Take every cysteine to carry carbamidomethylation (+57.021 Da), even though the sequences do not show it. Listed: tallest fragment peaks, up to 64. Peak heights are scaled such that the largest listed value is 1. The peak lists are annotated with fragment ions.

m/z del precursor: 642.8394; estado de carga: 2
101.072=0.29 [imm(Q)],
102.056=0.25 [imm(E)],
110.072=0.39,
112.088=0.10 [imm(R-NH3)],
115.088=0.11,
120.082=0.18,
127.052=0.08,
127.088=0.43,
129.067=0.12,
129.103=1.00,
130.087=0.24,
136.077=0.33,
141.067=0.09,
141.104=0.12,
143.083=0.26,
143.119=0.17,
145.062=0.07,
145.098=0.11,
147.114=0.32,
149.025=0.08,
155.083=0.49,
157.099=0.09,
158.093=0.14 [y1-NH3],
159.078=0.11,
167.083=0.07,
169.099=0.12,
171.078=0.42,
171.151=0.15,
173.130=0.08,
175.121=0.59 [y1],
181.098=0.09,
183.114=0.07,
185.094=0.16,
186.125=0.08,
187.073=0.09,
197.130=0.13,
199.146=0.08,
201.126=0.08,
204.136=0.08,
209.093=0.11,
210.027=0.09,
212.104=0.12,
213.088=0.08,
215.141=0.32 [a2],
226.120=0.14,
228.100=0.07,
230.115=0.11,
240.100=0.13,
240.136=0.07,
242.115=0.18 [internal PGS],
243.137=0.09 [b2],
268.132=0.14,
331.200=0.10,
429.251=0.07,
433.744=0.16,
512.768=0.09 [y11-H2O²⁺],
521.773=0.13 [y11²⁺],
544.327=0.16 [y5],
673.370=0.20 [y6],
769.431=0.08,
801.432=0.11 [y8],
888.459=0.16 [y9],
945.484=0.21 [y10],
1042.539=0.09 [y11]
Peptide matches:
1) LEPGSGAEAQAVR | 0.99
Share of listed intensity explained: 28%; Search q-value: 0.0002; Protein match: Filamin-C (Flnc, D3ZHA0); Protein positions: 1016-1028; Species: Rattus norvegicus; Observed mass: 1283.664 Da; Order taken from the database: L1-E2, G6-A7, A9-V12

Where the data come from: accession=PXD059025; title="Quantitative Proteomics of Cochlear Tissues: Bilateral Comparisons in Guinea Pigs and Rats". The study's record names Rattus norvegicus and Cavia porcellus. Recorded for this sample: run type: fraction series; material: cochlea (whole tissue); health: healthy; extract: SDS-PAGE in-gel trypsin digest; fraction: gel slice 2. The digest was prepared with trypsin. The peptide ions were fragmented by HCD; the mass spectrometer was Q Exactive.